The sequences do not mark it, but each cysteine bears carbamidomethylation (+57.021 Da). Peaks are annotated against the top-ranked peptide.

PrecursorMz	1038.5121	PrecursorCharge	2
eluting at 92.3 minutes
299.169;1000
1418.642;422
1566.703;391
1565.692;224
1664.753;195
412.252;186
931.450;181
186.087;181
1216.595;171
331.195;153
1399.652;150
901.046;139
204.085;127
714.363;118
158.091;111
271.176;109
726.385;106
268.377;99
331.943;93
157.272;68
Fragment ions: 331.20 -> y3 +PSK | 931.45 -> y9 | 1216.60 -> y12 +GEV | 1418.64 -> y14 +SD | 1565.69 -> y15 +F | 1664.75 -> y16 +V | 186.09 -> b2 +NA | 299.17 -> b3 +I | 412.25 -> b4 +I | 158.09 -> a2 | 271.18 -> a3 | 1566.70 -> y15 iso1
Hits:
1) NAIIVFSDGEVNAGTQEPSK (strong)
Elemental formula: C89H142N24O33 | Backbone bonds with an ion: 8 of 19 | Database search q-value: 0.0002 | Protein match: VWFA domain-containing protein (MEDL_41568, A0A8S3T3Z8) | Order not shown by the fragments: N1-A2, S7-D8, G9-V11, N12-E17, P18-K20

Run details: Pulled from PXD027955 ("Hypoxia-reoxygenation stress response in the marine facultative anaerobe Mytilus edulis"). Organism(s): Mytilus edulis. Sample details: material: digestive gland mitochondria; extract: phosphoprotein enrichment; treatment: normoxic control. Cleavage enzyme: trypsin. The measurements were made on Q Exactive.